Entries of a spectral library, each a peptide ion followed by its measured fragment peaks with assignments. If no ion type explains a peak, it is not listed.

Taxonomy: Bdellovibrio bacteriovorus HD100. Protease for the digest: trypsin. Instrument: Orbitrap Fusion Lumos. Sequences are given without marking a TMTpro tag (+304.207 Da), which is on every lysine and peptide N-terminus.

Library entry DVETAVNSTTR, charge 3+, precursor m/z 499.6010
175.119 (int. 9) "y1"
202.082 (int. 3) "int. NS"
259.140 (int. 7) "y2-17"
276.167 (int. 5) "y2"
360.187 (int. 4) "y3-17"
377.213 (int. 9) "y3"
420.242 (int. 55) "b1"
464.246 (int. 33) "y4"
491.315 (int. 9) "a2"
519.310 (int. 68) "b2"
560.279 (int. 9) "y5-18"
561.263 (int. 20) "y5-17"
578.289 (int. 100) "y5"
620.359 (int. 9) "a3"
648.352 (int. 64) "b3"
660.330 (int. 9) "y6-17"
677.357 (int. 50) "y6"
721.407 (int. 4) "a4"
730.385 (int. 5) "y7-18"
731.389 (int. 44) "b4-18"
748.394 (int. 22) "y7"
749.400 (int. 37) "b4"
792.442 (int. 7) "a5"
802.427 (int. 12) "b5-18"
820.436 (int. 26) "b5"
849.441 (int. 16) "y8"
How sure: 0.99

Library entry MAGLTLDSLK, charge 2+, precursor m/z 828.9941
305.214 (int. 38) "whole tag"
408.260 (int. 20) "a1"
436.254 (int. 93) "b1"
451.319 (int. 90) "y1"
507.291 (int. 43) "b2"
564.313 (int. 41) "b3"
564.404 (int. 26) "y2"
649.403 (int. 20) "a4"
651.435 (int. 100) "y3"
677.396 (int. 43) "b4"
766.462 (int. 26) "y4"
778.443 (int. 56) "b5"
819.990 (int. 28) "prec-18(2+)"
879.547 (int. 20) "y5"
891.527 (int. 27) "b6"
980.591 (int. 40) "y6"
1006.554 (int. 96) "b7"
1150.703 (int. 28) "y8"
1206.672 (int. 17) "b9"
1221.740 (int. 41) "y9"
How sure: 0.99

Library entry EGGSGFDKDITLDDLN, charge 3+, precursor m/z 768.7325
215.139 (int. 8) "int. IT"
229.117 (int. 10) "y2-17"
246.144 (int. 7) "y2"
305.214 (int. 6) "whole tag"
330.165 (int. 8) "int. DIT"
344.144 (int. 24) "y3-17"
434.257 (int. 11) "b1"
445.192 (int. 11) "int. TLDD"
635.329 (int. 11) "b4"
663.362 (int. 19) "int. DKD"
692.351 (int. 26) "b5"
693.876 (int. 19) "b8(2+)"
742.386 (int. 6) "b9-18(2+)"
751.391 (int. 100) "b9(2+)"
807.931 (int. 24) "b10(2+)"
858.456 (int. 22) "b11(2+)"
954.448 (int. 11) "b7"
972.515 (int. 11) "b13(2+)"
How sure: 0.99

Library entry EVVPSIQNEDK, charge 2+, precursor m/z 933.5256
305.215 (int. 19) "whole tag"
406.263 (int. 10) "a1"
434.256 (int. 73) "b1"
451.319 (int. 51) "y1"
505.332 (int. 16) "a2"
533.325 (int. 100) "b2"
566.347 (int. 14) "y2"
604.397 (int. 19) "a3"
632.393 (int. 97) "b3"
695.387 (int. 9) "y3"
809.430 (int. 18) "y4"
925.012 (int. 8) "prec-17(2+)"
937.489 (int. 12) "y5"
1137.608 (int. 8) "y7"
1234.656 (int. 65) "y8"
1235.658 (int. 88) "y8+i"
1333.729 (int. 8) "y9"
1334.738 (int. 13) "y9+i"
1415.736 (int. 8) "b10"
How sure: 0.99

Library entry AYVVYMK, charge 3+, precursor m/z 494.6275
136.075 (int. 45) "imm Y"
235.143 (int. 4) "int. YV-28"
263.139 (int. 2) "int. YV"
267.116 (int. 8) "int. YM-28"
295.110 (int. 1) "int. YM"
305.214 (int. 6) "whole tag"
348.256 (int. 4) "a1"
376.251 (int. 29) "b1"
451.319 (int. 71) "y1"
511.318 (int. 9) "a2"
539.314 (int. 80) "b2"
582.359 (int. 49) "y2"
610.387 (int. 14) "a3"
638.382 (int. 100) "b3"
709.456 (int. 4) "a4"
737.450 (int. 44) "b4"
745.423 (int. 25) "y3"
844.493 (int. 3) "y4"
900.512 (int. 4) "b5"
How sure: 0.99

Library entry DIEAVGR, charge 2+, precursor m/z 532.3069
215.114 (int. 11) "y2-17"
232.140 (int. 7) "y2"
305.214 (int. 3) "whole tag"
314.171 (int. 4) "int. IEA"
314.182 (int. 3) "y3-17"
331.209 (int. 5) "y3"
385.219 (int. 3) "y4-17"
402.245 (int. 45) "y4"
420.241 (int. 25) "b1"
523.302 (int. 4) "prec-18(2+)"
634.372 (int. 4) "a3"
644.372 (int. 100) "y6"
662.367 (int. 38) "b3"
705.410 (int. 4) "a4"
733.405 (int. 42) "b4"
832.474 (int. 12) "b5"
How sure: 0.90